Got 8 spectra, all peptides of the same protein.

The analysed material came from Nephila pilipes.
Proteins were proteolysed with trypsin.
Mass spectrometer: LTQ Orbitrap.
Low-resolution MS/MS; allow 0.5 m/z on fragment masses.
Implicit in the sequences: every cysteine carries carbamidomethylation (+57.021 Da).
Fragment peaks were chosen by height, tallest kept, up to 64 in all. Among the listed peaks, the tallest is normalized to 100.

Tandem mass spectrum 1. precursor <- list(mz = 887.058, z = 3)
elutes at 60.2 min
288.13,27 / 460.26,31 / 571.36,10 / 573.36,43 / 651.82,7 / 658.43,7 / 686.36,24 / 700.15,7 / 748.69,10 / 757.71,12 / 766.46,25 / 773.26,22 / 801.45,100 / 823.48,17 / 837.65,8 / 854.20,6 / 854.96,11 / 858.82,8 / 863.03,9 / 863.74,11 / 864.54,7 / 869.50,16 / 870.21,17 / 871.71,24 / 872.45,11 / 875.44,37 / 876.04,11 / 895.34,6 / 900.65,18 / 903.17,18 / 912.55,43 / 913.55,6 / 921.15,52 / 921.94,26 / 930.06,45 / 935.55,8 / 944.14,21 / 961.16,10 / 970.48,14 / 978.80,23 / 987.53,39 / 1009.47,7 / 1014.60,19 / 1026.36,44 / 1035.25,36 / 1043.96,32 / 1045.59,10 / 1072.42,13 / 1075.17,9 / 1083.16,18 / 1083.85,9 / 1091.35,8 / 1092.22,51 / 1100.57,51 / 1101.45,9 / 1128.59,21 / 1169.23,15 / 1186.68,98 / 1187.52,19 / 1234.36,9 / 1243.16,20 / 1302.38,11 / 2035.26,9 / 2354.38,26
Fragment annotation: {"288.13": "y2", "460.26": "y4", "573.36": "y5", "686.36": "y6", "801.45": "y7", "900.65": "y8", "1014.60": "y9", "1128.59": "y10", "858.82": "y15²⁺", "944.14": "y17²⁺", "658.43": "b6", "773.26": "b7", "1072.42": "b10", "1302.38": "b12", "651.82": "b12²⁺", "766.46": "b14²⁺", "823.48": "b15²⁺", "930.06": "b17²⁺", "987.53": "b18²⁺", "1043.96": "b19²⁺", "1100.57": "b20²⁺", "1186.68": "b22²⁺", "1243.16": "b23²⁺", "870.21": "b8-NH3", "1091.35": "b20-H2O²⁺", "757.71": "b14-NH3²⁺ or b14-H2O²⁺", "871.71": "b16-H2O²⁺ or b16-NH3²⁺", "921.15": "b17-H2O²⁺ or b17-NH3²⁺", "978.80": "b18-NH3²⁺ or b18-H2O²⁺"}
Candidate sequences:
1. GRDNQSDNGQDDNDNNVDILGDLR, firm

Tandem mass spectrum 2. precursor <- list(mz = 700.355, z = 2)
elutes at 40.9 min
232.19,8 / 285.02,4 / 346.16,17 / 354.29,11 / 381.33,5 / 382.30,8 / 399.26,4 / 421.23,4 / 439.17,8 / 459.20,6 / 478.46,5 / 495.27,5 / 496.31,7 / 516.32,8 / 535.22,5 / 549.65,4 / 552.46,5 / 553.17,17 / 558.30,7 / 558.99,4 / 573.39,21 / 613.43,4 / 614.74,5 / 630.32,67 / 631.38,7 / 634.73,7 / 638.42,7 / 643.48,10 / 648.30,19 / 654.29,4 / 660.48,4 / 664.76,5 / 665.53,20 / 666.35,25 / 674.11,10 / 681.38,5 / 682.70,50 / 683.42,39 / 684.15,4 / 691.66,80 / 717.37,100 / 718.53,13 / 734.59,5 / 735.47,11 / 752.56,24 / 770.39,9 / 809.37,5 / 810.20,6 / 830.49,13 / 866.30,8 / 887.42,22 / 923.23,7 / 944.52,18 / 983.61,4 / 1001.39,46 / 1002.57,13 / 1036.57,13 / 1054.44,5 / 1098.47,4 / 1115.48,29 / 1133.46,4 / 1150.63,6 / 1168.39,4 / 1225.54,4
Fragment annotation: {"232.19": "y2", "346.16": "y3", "459.20": "y4", "516.32": "y5", "573.39": "y6", "630.32": "y7", "717.37": "y8", "830.49": "y9", "887.42": "y10", "944.52": "y11", "1001.39": "y12", "1115.48": "y13", "558.30": "y13²⁺", "643.48": "y15²⁺", "285.02": "b4", "399.26": "b5", "683.42": "b9", "770.39": "b10", "1054.44": "b14", "1225.54": "b16", "1098.47": "y13-NH3", "381.33": "b5-H2O", "382.30": "b5-NH3", "439.17": "b6-NH3", "495.27": "b7-H2O", "496.31": "b7-NH3", "553.17": "b8-NH3", "666.35": "b9-NH3", "809.37": "b11-H2O", "1036.57": "b14-H2O", "1150.63": "b15-H2O", "691.66": "precursor-H2O²⁺", "631.38": "y7 isotope", "718.53": "y8 isotope", "1002.57": "y12 isotope"}
Candidate sequences:
1. GGGLNGGGLSGGGLNGR, firm

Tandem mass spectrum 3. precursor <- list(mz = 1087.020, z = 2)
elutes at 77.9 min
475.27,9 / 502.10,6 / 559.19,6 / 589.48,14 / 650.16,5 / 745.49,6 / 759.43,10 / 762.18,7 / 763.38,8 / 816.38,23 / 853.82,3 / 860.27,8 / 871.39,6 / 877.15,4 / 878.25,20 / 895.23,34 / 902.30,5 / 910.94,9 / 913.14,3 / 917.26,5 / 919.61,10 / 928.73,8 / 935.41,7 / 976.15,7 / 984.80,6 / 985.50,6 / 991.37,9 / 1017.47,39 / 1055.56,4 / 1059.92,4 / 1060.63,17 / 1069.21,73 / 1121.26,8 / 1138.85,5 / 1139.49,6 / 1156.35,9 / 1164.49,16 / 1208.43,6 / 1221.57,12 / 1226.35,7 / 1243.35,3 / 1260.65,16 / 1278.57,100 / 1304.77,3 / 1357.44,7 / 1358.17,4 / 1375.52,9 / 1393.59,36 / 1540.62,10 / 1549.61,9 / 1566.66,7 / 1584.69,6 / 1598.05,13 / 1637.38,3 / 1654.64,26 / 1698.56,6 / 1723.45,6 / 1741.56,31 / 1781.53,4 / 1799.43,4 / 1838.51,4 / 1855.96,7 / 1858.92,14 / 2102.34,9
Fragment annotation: {"475.27": "y5", "589.48": "y6", "759.43": "y8", "816.38": "y9", "1017.47": "y11", "1164.49": "y12", "1221.57": "y13", "1278.57": "y14", "1393.59": "y15", "1540.62": "y16", "1654.64": "y18", "1741.56": "y19", "871.39": "y19²⁺", "1855.96": "y20", "928.73": "y20²⁺", "984.80": "y21²⁺", "895.23": "b9", "1156.35": "b12", "1243.35": "b13", "1357.44": "b14", "1584.69": "b17", "1698.56": "b18", "1260.65": "y14-H2O", "1375.52": "y15-H2O", "919.61": "y20-H2O²⁺", "502.10": "b5-NH3", "559.19": "b6-NH3", "763.38": "b8-NH3", "877.15": "b9-H2O", "878.25": "b9-NH3", "935.41": "b10-NH3", "991.37": "b11-H2O", "1139.49": "b12-NH3", "1226.35": "b13-NH3", "1566.66": "b17-H2O", "1781.53": "b19-H2O"}
Candidate sequences:
1. GFLNSGGFDGGFSNGGLNTGGLK, firm

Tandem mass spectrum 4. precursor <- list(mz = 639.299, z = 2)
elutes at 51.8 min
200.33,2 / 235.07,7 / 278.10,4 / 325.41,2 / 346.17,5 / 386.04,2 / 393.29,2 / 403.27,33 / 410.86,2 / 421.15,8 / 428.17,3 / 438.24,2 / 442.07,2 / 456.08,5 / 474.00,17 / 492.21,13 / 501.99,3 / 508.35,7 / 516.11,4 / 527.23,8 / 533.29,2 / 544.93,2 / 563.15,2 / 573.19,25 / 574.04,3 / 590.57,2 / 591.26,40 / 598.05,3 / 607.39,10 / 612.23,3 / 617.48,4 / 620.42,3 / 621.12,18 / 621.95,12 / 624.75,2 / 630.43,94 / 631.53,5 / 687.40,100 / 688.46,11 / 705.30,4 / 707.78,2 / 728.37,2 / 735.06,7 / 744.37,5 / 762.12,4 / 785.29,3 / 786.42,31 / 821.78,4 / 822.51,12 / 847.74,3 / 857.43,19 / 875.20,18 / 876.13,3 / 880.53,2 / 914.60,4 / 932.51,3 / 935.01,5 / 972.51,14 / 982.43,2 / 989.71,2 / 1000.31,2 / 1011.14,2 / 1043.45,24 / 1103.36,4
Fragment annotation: {"346.17": "y3", "403.27": "y4", "687.40": "y8", "786.42": "y9", "857.43": "y10", "972.51": "y11", "1043.45": "y12", "235.07": "b2", "421.15": "b4", "492.21": "b5", "591.26": "b6", "705.30": "b8", "932.51": "b11", "1103.36": "b13", "744.37": "b9-H2O", "278.10": "a3", "573.19": "b6-H2O or y6", "688.46": "y8 isotope"}
Candidate sequences:
1. SM(+15.99)ADAVGGGLGGNR, firm

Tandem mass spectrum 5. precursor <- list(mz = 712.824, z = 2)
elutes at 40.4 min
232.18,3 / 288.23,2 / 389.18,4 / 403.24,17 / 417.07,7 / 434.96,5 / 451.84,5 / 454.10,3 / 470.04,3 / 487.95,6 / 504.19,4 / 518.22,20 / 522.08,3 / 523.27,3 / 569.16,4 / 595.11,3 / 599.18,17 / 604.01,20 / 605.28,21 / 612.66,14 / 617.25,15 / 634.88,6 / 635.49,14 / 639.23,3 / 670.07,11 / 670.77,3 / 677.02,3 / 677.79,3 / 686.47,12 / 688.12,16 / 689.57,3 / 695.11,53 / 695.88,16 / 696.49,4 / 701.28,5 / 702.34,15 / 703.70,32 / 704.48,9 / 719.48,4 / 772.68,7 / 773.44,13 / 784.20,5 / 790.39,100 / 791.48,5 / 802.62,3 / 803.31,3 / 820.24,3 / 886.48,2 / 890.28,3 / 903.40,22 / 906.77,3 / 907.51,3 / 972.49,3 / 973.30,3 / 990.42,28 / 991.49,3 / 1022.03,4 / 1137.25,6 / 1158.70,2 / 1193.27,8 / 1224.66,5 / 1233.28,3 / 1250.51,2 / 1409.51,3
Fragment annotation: {"232.18": "y2", "403.24": "y4", "518.22": "y5", "605.28": "y6", "719.48": "y7", "790.39": "y8", "903.40": "y9", "990.42": "y10", "1224.66": "y12", "612.66": "y12²⁺", "288.23": "b3", "522.08": "b5", "635.49": "b6", "820.24": "b8", "907.51": "b9", "1250.51": "b13", "701.28": "y7-H2O", "702.34": "y7-NH3", "773.44": "y8-NH3", "886.48": "y9-NH3", "972.49": "y10-H2O", "604.01": "y12-H2O²⁺", "417.07": "b4-H2O", "504.19": "b5-H2O", "617.25": "b6-H2O", "688.12": "b7-H2O", "803.31": "b8-NH3", "890.28": "b9-NH3", "703.70": "precursor-H2O²⁺", "791.48": "y8 isotope", "991.49": "y10 isotope"}
Candidate sequences:
1. AESFSIANSDGNGR, firm

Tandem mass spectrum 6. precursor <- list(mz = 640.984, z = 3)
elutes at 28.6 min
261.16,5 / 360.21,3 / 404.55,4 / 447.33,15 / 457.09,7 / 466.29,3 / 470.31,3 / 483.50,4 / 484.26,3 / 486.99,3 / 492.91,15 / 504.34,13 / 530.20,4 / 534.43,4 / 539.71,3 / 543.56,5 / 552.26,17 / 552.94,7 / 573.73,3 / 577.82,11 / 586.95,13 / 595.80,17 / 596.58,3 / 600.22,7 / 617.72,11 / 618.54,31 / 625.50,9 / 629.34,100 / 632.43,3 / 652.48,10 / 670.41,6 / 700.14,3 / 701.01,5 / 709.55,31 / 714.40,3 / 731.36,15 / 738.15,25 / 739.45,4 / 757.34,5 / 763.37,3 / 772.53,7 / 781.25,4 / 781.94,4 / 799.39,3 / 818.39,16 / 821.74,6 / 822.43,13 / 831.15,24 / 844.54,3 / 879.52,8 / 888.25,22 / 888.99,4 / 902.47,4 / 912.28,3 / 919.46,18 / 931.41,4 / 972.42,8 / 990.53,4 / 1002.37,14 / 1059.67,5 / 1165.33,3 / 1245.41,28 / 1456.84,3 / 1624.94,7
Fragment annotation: {"261.16": "y2", "360.21": "y3", "447.33": "y4", "504.34": "y5", "618.54": "y6", "731.36": "y7", "818.39": "y8", "919.46": "y9", "990.53": "y10", "670.41": "b7", "757.34": "b8", "844.54": "b9", "931.41": "b10", "466.29": "b10²⁺", "1002.37": "b11", "552.26": "b12²⁺", "595.80": "b13²⁺", "652.48": "b14²⁺", "709.55": "b15²⁺", "738.15": "b16²⁺", "831.15": "b18²⁺", "888.25": "b19²⁺", "600.22": "y6-H2O", "714.40": "y7-NH3", "902.47": "y9-NH3", "972.42": "y10-H2O", "573.73": "y12-H2O²⁺", "739.45": "b8-H2O", "492.91": "b11-H2O²⁺", "586.95": "b13-H2O²⁺", "772.53": "b17-H2O²⁺", "617.72": "y13-H2O²⁺ or y13-NH3²⁺"}
Candidate sequences:
1. NRAEAGASSSATSINGSVNK, firm

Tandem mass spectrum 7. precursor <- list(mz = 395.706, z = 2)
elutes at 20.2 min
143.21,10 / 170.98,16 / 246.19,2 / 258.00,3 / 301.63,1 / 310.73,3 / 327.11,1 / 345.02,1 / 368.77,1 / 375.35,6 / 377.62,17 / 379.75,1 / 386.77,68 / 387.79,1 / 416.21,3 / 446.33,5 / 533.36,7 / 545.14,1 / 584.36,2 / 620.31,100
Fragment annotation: {"246.19": "y2", "375.35": "y3", "446.33": "y4", "533.36": "y5", "620.31": "y6", "310.73": "y6²⁺", "170.98": "b2", "416.21": "b5", "143.21": "a2", "386.77": "precursor-H2O²⁺"}
Candidate sequences:
1. AVSSAEAR, firm

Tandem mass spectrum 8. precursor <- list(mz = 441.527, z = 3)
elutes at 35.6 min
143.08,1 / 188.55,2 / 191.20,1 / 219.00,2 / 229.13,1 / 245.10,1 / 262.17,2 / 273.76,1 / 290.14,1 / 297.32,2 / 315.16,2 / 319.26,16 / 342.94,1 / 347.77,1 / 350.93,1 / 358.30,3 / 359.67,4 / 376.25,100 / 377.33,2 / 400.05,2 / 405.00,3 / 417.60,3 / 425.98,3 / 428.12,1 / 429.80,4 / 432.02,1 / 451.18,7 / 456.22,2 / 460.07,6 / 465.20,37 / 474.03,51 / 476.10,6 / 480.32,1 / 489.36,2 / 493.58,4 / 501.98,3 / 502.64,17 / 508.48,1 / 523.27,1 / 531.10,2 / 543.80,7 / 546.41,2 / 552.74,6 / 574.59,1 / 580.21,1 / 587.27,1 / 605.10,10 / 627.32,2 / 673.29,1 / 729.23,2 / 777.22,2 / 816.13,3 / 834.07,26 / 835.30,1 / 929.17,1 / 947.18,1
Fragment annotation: {"319.26": "y3", "376.25": "y4", "188.55": "y4²⁺", "489.36": "y5", "359.67": "y8²⁺", "552.74": "y12²⁺", "219.00": "b2", "405.00": "b4", "476.10": "b5", "605.10": "b6", "777.22": "b8", "834.07": "b9", "417.60": "b9²⁺", "474.03": "b10²⁺", "502.64": "b11²⁺", "531.10": "b12²⁺", "543.80": "y12-H2O²⁺", "816.13": "b9-H2O", "465.20": "b10-H2O²⁺", "493.58": "b11-H2O²⁺", "377.33": "y4 isotope"}
Candidate sequences:
1. SMADAEGDGLGGSR, firm

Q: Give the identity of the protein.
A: Uncharacterized protein (NPIL_72661, A0A8X6MMH5).

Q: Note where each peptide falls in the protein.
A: GGGLNGGGLSGGGLNGR (125-141), GFLNSGGFDGGFSNGGLNTGGLK (221-243), AVSSAEAR (499-506), NRAEAGASSSATSINGSVNK (517-536), GRDNQSDNGQDDNDNNVDILGDLR (548-571), SMADAEGDGLGGSR (744-757), SMADAVGGGLGGNR (762-775), AESFSIANSDGNGR (830-843).

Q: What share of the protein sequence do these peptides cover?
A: A total of 134 of 1142 residues (12%).